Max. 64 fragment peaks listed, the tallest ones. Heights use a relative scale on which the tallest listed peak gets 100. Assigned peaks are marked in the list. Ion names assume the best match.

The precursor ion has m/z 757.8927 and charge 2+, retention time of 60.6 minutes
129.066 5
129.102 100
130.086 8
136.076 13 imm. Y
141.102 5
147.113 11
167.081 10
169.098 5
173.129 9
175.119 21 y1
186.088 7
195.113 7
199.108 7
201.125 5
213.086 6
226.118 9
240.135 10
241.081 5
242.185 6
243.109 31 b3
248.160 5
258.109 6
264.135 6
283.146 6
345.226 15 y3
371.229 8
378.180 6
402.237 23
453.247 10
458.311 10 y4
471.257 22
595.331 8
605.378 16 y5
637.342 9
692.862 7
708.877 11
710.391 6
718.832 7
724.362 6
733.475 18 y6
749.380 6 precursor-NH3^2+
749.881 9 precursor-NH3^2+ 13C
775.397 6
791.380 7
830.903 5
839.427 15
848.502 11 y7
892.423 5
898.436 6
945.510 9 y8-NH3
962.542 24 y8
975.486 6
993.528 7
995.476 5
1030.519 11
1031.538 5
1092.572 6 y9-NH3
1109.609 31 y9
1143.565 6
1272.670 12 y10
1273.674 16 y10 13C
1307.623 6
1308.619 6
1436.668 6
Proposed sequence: GGQYFNDKFIGLR
Match confidence: very high, 99%
PTMs: none
Calculated monoisotopic mass: 1513.7678 Da
Mass error: +2.0 ppm
Cleavages seen: 9 of 12
Protein's organism: Mus musculus
Precursor neutral mass: 1513.771 Da
Residues whose order the peaks leave open: G1-Q3, G11-L12

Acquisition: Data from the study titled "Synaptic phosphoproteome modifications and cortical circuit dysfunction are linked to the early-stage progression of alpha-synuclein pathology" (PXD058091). Organism: Mus musculus. Sample details: strain: C57; material: sensorimotor cortex homogenate; treatment: monomeric alpha-synuclein (control); time: 3 months post-injection; extract: phosphopeptide enrichment (PolyMAC). Digestion of the proteins employed trypsin. Which instrument and fragmentation? Orbitrap Fusion Lumos and HCD.